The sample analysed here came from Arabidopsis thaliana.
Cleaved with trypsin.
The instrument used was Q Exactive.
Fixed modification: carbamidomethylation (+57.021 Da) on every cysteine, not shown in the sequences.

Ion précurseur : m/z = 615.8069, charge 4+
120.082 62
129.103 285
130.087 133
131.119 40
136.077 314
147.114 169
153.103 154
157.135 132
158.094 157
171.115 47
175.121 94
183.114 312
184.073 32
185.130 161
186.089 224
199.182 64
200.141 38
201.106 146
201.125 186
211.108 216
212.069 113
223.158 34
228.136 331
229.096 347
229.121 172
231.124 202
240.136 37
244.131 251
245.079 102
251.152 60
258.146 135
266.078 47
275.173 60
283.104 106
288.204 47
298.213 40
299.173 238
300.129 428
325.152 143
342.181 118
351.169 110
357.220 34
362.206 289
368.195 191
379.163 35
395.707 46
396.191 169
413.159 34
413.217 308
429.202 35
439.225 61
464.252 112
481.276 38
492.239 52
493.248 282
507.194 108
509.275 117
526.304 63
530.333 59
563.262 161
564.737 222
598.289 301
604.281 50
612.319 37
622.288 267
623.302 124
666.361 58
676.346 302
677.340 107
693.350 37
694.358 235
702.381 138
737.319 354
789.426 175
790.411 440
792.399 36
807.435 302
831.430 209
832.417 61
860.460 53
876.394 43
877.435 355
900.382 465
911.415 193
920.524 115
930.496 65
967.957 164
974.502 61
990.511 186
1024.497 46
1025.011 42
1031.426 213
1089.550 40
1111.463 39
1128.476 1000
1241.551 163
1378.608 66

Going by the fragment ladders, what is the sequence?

The precursor ion (m/z 615.8069, charge 4+) has a neutral mass of 2459.198 Da.

y series, read from the C-terminus, starting from water plus a proton (19.018):
y1 147.114: +128.096 = K
y2 275.173: +128.059 = Q
y3 362.206: +87.033 = S
y4 493.248: +131.042 = M
y5 622.288: +129.040 = E
y6 737.319: +115.031 = D
y7 900.382: +163.063 = Y
y8 1031.426: +131.044 = M
y9 1128.476: +97.050 = P
y10 1241.551: +113.075 = L/I
y11 1378.608: +137.057 = H
The whole peptide (MH+) lies 1081.60 above the last y ion, matching residues left unassigned

b ladder, starting at 1.007 for a proton, read from the N-terminus:
b2 228.136: +227.129 = a gap, perhaps A + R, or L/I + N, or Q + V
b3 342.181: +114.045 = N
b4 413.217: +71.036 = A
b5 526.304: +113.087 = L/I

Across the two ladders, b 526.304 to the complement of y 1378.608: 556.30 = residues left unassigned

These singly charged ions give only part of the sequence: [gap 227.129]NAL[gap 556.30]HLPMYDEMSQK. L stands for leucine or isoleucine, which have the same mass.

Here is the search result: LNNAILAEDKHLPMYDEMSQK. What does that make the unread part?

LN weighs 227.127, for the gap of 227.129.
LAEDK weighs 556.286, for the gap of 556.30.
Its calculated mass is 2459.182 Da, and the precursor gives 2459.198.

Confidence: 0.99
Peak identities:
- y1-H2O, 129.10
- y1-NH3, 130.09
- Imm-Y, 136.08
- y1, 147.11
- internal AI-CO, 157.14
- internal NA-CO, 158.09
- internal AI, 185.13
- internal NA, 186.09
- a2, 200.14
- b2-NH3, 211.11
- internal HL-CO, 223.16
- b2, 228.14
- internal NN, 229.10
- internal DK, 244.13
- internal ED, 245.08
- internal HL, 251.15
- y2-NH3, 258.15
- y2, 275.17
- internal AIL, 298.21
- internal NAI, 299.17
- b3-NH3, 325.15
- b3, 342.18
- y3, 362.21
- b4-NH3, 396.19
- b4, 413.22
- internal LAED, 429.20
- y4, 493.25
- internal PMYD, 507.19
- b5-NH3, 509.28
- b5, 526.30
- y9(2+), 564.74
- y5-H2O, 604.28
- y5, 622.29
- y6, 737.32
- y7, 900.38
- y15(2+), 911.42
- y16(2+), 967.96
- y17(2+), 1024.50
- y8, 1031.43
- y9-NH3, 1111.46
- y9, 1128.48
- y10, 1241.55
- y11, 1378.61